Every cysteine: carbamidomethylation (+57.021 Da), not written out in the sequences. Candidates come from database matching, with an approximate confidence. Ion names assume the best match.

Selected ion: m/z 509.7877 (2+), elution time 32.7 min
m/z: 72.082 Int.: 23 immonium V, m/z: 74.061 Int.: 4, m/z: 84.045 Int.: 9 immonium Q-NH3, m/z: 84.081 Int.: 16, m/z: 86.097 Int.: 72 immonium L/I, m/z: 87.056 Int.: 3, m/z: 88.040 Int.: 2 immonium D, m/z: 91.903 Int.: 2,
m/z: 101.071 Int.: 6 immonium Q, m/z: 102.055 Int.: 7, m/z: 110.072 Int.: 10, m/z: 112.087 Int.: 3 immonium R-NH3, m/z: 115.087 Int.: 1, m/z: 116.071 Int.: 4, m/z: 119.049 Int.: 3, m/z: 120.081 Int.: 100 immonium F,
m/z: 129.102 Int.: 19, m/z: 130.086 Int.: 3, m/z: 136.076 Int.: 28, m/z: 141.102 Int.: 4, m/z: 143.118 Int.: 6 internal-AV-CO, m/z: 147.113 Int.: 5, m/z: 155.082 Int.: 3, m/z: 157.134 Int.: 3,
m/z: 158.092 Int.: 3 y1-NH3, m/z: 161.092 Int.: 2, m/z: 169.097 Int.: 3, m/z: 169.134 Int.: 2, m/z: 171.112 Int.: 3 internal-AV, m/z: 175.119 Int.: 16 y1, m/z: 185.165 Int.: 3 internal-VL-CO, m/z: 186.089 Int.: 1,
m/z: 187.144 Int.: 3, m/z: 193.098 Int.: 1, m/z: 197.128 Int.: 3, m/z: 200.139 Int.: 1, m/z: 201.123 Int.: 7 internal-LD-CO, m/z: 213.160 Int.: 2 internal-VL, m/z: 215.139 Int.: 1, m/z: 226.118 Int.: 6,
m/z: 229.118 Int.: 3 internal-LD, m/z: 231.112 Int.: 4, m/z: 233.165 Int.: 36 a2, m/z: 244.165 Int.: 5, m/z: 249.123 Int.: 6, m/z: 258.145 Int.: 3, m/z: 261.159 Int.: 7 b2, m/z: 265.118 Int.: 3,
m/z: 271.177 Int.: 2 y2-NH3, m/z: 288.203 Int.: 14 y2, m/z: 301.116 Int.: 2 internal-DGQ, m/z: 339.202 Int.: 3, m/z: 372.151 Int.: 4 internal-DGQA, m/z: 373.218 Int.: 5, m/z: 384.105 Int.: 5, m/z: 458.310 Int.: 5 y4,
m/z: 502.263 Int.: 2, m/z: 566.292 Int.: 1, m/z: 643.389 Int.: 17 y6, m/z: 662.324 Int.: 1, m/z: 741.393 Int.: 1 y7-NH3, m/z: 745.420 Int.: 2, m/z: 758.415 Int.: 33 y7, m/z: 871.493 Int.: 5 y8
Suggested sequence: FLDGQAVLR, probability 0.99
Modified residues: none; Formula: C46H75N13O13; Monoisotopic mass: 1017.5607 Da; Bonds covered: 6 of 8; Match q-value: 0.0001; Species: Homo sapiens; Neutral mass: 1017.561 Da

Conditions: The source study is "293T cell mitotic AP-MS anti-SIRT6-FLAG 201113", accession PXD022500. In terms of species, the sample is from Homo sapiens. Sample conditions: strain: HEK293T; material: cells; treatment: paclitaxel (mitotic arrest); time: mitosis; medium: DMEM with 10% fetal bovine serum; extract: anti-FLAG immunoprecipitation, in-gel digest. Enzymatic digestion was performed using trypsin. Which instrument and fragmentation? Q Exactive HF and HCD.